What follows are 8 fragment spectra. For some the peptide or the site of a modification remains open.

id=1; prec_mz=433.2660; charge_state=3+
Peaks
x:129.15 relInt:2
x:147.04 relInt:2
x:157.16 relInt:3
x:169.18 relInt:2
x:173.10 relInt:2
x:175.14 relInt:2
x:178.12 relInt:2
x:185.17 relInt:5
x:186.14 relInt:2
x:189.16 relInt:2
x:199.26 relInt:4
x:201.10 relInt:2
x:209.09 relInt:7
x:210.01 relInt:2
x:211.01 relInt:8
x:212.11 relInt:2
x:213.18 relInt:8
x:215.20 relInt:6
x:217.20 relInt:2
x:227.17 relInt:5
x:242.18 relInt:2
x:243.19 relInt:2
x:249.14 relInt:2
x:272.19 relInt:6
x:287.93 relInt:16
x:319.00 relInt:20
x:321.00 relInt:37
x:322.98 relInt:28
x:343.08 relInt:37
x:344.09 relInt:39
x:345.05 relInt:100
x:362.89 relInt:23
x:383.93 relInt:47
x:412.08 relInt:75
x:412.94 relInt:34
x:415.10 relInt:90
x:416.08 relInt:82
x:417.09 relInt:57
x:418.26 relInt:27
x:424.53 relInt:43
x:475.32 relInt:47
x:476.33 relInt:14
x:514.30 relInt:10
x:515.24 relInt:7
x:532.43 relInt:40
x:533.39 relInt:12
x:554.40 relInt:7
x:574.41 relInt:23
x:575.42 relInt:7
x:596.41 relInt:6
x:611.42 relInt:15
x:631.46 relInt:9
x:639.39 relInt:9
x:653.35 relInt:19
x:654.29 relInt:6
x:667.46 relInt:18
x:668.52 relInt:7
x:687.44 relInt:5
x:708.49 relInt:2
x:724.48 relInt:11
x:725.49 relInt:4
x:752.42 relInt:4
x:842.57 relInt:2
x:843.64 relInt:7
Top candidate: [Carbamidomethyl]-KQPSILVGGTLK
Match probability: 50%
Lower-ranked matches: K[Carbamidomethyl]QPSILVGGTLK (prob. 35%); anything else (prob. 15%)
Precursor neutral mass: 1296.776 Da
Fragment matches for the first candidate: 412.08 = b(7)²⁺, 475.32 = y(5), 344.09 = y(7)²⁺, 418.26 = y(4), 362.89 = b(6)²⁺, 574.41 = y(6), 287.93 = y(6)²⁺, 611.42 = b(5), 476.33 = y(5)+i, 724.48 = b(6), 575.42 = y(6)+i, 687.44 = y(7), 725.49 = b(6)+i, 243.19 = y(2)-NH3, 242.18 = y(2)-H2O

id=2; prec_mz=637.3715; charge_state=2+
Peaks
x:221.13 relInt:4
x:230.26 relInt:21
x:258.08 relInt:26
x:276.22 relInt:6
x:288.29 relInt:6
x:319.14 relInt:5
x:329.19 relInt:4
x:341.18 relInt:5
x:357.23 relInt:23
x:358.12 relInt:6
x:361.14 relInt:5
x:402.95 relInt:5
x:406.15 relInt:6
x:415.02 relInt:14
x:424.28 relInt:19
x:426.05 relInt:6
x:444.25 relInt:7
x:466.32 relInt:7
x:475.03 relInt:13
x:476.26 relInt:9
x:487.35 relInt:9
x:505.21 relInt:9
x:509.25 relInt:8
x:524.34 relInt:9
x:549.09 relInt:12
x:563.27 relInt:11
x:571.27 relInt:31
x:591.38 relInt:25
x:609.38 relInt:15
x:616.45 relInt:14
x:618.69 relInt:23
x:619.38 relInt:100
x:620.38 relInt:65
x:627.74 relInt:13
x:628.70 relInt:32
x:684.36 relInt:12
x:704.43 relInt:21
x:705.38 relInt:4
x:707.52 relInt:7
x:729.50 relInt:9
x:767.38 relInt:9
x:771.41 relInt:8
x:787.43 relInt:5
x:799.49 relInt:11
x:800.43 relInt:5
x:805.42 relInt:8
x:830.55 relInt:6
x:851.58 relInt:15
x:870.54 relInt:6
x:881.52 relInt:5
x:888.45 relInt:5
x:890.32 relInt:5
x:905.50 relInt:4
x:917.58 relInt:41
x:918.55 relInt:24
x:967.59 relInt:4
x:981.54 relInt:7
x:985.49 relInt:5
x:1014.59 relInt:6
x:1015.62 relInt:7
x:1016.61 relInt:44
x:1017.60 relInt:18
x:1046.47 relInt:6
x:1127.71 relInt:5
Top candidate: [Carbamidomethyl]-SLVSTLENILK
Match probability: 50%
Lower-ranked matches: anything else (prob. 50%)
Precursor neutral mass: 1272.728 Da
Fragment matches: 1016.61 = y(9), 917.58 = y(8), 628.70 = precursor-H2O²⁺, 258.08 = b(2), 918.55 = y(8)+i, 357.23 = b(3), 230.26 = a(2), 1017.60 = y(9)+i, 616.45 = y(5), 729.50 = y(6), 487.35 = y(4), 444.25 = b(4), 830.55 = y(7), 358.12 = b(3)+i, 1014.59 = b(9), 1127.71 = b(10), 787.43 = b(7), 329.19 = a(3)

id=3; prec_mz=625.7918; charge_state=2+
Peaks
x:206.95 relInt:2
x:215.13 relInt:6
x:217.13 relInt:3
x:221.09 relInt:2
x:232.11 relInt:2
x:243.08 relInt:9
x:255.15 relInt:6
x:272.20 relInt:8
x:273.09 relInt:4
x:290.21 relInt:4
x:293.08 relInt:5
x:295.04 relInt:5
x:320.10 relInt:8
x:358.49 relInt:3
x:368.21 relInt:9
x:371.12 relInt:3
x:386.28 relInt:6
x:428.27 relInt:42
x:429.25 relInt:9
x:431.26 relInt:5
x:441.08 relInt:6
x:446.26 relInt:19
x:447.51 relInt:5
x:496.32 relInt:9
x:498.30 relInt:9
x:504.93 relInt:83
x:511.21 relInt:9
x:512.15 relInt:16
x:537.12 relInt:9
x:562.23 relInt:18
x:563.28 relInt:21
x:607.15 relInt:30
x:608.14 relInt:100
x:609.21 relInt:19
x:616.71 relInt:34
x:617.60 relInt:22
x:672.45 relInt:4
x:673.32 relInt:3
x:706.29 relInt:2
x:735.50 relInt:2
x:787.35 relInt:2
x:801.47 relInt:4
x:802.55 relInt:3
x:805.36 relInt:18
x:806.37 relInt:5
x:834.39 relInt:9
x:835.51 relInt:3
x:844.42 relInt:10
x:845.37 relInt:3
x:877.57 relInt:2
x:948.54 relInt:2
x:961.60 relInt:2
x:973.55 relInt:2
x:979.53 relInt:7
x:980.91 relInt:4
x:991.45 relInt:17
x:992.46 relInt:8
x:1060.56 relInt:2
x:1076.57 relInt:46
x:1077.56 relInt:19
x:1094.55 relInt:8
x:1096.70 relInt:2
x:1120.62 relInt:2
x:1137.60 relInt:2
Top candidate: LEFD[Carbamidomethyl]QDRDR
Match probability: 75%
Lower-ranked matches: anything else (prob. 25%)
Precursor neutral mass: 1249.569 Da
Fragment matches: 504.93 = y(7)²⁺, 1076.57 = b(8), 428.27 = y(3)-H2O, 616.71 = precursor-H2O²⁺, 446.26 = y(3), 1077.56 = b(8)+i, 805.36 = b(6), 562.23 = b(4), 991.45 = y(7)-NH3, 844.42 = y(6)-NH3, 243.08 = b(2), 272.20 = y(2)-H2O or y(4)-H2O²⁺, 992.46 = y(7)-NH3+i, 215.13 = a(2), 431.26 = y(6)²⁺, 806.37 = b(6)+i, 290.21 = y(2), 845.37 = y(6)-NH3+i, 787.35 = b(6)-H2O, 961.60 = b(7)

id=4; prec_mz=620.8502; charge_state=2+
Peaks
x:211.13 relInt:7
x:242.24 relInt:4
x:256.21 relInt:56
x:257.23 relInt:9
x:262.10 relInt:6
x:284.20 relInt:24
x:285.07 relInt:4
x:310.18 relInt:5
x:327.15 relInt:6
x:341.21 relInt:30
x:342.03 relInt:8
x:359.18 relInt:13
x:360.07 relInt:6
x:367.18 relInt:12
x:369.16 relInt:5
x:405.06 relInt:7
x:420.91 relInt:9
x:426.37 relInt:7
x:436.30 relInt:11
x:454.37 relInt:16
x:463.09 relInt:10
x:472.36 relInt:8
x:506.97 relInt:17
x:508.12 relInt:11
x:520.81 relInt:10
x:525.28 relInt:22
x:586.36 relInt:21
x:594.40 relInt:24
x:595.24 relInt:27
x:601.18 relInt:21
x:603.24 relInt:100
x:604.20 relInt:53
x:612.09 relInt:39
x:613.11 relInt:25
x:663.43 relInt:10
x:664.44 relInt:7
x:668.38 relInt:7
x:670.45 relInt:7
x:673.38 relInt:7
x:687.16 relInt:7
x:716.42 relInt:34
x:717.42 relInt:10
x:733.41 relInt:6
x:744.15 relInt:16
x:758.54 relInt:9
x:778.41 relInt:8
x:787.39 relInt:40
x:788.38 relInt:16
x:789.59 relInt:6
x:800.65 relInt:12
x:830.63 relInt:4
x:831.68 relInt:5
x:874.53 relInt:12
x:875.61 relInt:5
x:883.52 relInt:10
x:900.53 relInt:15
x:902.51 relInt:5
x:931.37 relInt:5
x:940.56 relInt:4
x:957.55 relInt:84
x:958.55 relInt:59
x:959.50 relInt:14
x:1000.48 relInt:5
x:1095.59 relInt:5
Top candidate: [Carbamidomethyl]-LIGLASYVGYK
Match probability: 70%
Lower-ranked matches: anything else (prob. 30%)
Precursor neutral mass: 1239.686 Da
Fragment matches: 957.55 = y(9), 958.55 = y(9)+i, 256.21 = a(2), 787.39 = y(7), 612.09 = precursor-H2O²⁺, 716.42 = y(6), 341.21 = b(3), 284.20 = b(2), 594.40 = b(6)-H2O, 525.28 = b(5), 788.38 = y(7)+i, 454.37 = b(4), 900.53 = y(8), 367.18 = y(3), 874.53 = b(8), 436.30 = b(4)-H2O, 883.52 = y(8)-NH3, 717.42 = y(6)+i, 426.37 = a(4), 875.61 = b(8)+i, 310.18 = y(2), 931.37 = b(9), 940.56 = y(9)-NH3

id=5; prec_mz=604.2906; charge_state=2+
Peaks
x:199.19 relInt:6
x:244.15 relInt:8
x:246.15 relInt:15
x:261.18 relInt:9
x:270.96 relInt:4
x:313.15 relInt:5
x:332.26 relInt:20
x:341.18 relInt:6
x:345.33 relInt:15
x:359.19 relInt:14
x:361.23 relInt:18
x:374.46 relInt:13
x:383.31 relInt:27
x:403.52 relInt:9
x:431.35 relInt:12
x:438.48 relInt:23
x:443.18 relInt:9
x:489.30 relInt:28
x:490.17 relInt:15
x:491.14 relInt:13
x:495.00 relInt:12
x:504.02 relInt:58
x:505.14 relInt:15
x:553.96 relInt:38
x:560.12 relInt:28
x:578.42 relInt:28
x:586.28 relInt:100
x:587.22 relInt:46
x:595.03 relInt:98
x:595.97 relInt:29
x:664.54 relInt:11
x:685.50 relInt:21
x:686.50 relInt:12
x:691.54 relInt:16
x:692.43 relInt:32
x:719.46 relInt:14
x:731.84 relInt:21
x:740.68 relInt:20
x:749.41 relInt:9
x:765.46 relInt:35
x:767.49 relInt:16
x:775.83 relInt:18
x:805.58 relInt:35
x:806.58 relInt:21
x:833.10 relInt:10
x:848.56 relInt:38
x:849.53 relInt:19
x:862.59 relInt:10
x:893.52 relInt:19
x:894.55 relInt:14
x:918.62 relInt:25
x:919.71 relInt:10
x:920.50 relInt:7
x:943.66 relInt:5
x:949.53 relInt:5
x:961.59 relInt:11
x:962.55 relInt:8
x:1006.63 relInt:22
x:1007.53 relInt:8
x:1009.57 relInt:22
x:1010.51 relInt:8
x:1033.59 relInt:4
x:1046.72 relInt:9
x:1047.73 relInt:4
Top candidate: TPS[Formyl]EYIQWR
Match probability: 90%
Elemental formula: C55H78N14O17
Precursor neutral mass: 1206.567 Da
Fragment matches: 595.03 = precursor-H2O²⁺, 553.96 = y(8)²⁺, 765.46 = y(5), 489.30 = y(3), 383.31 = y(5)²⁺, 1009.57 = y(7), 361.23 = y(2), 719.46 = b(6), 443.18 = b(4), 1010.51 = y(7)+i, 199.19 = b(2), 1033.59 = b(8)

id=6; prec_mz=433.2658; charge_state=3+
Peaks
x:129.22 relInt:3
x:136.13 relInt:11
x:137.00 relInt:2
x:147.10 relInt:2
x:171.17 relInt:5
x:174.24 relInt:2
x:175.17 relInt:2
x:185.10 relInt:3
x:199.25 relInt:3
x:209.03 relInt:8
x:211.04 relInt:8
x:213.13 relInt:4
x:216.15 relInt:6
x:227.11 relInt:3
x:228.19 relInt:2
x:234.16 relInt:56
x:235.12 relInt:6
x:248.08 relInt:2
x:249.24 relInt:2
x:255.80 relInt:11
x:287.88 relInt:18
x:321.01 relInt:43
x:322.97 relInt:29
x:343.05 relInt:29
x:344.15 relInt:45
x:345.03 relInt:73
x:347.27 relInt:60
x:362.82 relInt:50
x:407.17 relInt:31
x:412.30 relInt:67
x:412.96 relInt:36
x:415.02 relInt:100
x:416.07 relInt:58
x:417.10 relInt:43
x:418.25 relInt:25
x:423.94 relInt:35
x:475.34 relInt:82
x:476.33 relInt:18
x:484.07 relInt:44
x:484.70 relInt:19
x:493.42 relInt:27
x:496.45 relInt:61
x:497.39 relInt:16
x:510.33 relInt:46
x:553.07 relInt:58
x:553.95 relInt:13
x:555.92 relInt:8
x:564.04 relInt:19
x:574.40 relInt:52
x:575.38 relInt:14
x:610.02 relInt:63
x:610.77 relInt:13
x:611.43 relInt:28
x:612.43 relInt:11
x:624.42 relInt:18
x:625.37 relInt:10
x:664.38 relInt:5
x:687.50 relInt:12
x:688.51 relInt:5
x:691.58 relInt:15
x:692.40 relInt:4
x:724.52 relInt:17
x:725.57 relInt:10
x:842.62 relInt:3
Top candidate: TGHRTAVKVISK picked at isotope +1
Match probability: 90%
Elemental formula: C56H101N19O16
From protein: Probable serine/threonine-protein kinase KCC4 (KCC4, P25389)
Residues: 43-54
Precursor neutral mass: 1296.776 Da (M+1 peak)
Fragment matches: 347.27 = y(3), 234.16 = y(2), 574.40 = y(5), 287.88 = y(5)²⁺, 624.42 = b(6), 575.38 = y(5)+i, 625.37 = b(6)+i, 209.03 = b(6)³⁺, 216.15 = y(2)-H2O, 129.22 = y(1)-H2O, 147.10 = y(1), 174.24 = y(3)²⁺

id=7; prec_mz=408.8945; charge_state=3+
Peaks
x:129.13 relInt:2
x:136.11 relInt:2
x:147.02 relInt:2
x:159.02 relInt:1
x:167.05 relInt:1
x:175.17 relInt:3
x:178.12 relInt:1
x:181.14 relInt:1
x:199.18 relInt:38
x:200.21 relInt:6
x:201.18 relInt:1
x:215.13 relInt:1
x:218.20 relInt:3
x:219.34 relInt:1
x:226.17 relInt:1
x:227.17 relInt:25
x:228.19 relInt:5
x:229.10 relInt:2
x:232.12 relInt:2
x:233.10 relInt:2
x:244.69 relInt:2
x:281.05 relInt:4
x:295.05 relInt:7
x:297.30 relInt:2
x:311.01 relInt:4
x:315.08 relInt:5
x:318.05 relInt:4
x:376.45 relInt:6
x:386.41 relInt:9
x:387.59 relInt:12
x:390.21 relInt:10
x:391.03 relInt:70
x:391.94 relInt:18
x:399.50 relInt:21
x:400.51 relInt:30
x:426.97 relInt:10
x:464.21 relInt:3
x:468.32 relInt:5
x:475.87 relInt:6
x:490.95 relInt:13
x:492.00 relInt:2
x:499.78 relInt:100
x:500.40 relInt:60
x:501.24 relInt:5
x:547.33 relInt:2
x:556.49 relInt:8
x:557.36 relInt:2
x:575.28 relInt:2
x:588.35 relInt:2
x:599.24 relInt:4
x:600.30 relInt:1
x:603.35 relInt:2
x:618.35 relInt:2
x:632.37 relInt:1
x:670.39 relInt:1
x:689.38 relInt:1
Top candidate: LIATHTNLE[Carbamidomethyl]R
Match probability: 50%
Lower-ranked matches: LIATH[Carbamidomethyl]TNLER (prob. 20%); anything else (prob. 30%)
Precursor neutral mass: 1223.662 Da
Fragment matches for the first candidate: 499.78 = y(8)²⁺, 199.18 = a(2), 227.17 = b(2), 399.50 = b(4), 490.95 = y(8)-H2O²⁺, 556.49 = y(9)²⁺, 376.45 = b(7)²⁺, 175.17 = y(1), 464.21 = y(7)²⁺

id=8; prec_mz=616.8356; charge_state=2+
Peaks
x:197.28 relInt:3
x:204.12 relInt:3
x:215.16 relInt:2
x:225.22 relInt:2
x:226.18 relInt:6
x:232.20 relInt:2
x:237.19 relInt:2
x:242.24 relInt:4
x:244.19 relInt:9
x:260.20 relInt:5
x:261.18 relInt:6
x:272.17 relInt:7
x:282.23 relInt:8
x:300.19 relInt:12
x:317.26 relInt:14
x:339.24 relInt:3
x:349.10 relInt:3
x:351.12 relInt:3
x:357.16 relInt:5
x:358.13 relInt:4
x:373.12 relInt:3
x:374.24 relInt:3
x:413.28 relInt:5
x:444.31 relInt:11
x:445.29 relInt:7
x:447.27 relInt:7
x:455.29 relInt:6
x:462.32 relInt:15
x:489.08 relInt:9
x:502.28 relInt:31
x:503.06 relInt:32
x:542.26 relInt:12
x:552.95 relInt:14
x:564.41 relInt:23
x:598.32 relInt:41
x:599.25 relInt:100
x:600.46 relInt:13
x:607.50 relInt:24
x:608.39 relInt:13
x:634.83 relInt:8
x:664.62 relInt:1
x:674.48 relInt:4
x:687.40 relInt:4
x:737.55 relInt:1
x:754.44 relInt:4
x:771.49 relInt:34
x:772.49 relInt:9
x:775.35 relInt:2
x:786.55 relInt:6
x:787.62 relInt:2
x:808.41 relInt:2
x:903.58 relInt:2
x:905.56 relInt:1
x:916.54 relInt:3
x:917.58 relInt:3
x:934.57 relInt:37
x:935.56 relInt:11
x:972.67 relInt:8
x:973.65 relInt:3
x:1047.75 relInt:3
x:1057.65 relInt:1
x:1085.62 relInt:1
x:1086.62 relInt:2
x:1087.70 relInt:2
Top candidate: [Carbamidomethyl]-KIYPQVGENK
Match probability: 55%
Lower-ranked matches: K[Carbamidomethyl]IYPQVGENK (prob. 15%); anything else (prob. 30%)
Precursor neutral mass: 1231.657 Da
Fragment matches for the first candidate: 934.57 = y(8), 771.49 = y(7), 462.32 = b(3), 542.26 = b(4)-NH3, 444.31 = b(3)-H2O, 935.56 = y(8)+i, 244.19 = y(2)-NH3, 772.49 = y(7)+i, 972.67 = b(8), 282.23 = b(2)-NH3, 447.27 = y(4), 261.18 = y(2), 786.55 = b(6), 754.44 = y(7)-NH3, 687.40 = b(5), 674.48 = y(6), 1047.75 = y(9), 973.65 = b(8)+i, 916.54 = y(8)-H2O, 787.62 = b(6)+i, 1086.62 = b(9)

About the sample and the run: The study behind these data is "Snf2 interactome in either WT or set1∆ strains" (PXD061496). Sample from Saccharomyces cerevisiae. The study asks whether the histone H3K4 methyltransferase complex SET1C/COMPASS interacts with and methylates the SWI/SNF remodeler subunit Snf2 in vivo. GFP-tagged Snf2 was affinity-purified with GFP nanobodies from wild-type and set1 deletion yeast strains (three biological replicates each, plus untagged controls), and co-purifying proteins and modifications were identified by LC-MS/MS. Proteolytic enzyme: trypsin. Measurements were performed with Orbitrap Fusion as the instrument. Fragment m/z values are accurate only to about 0.5.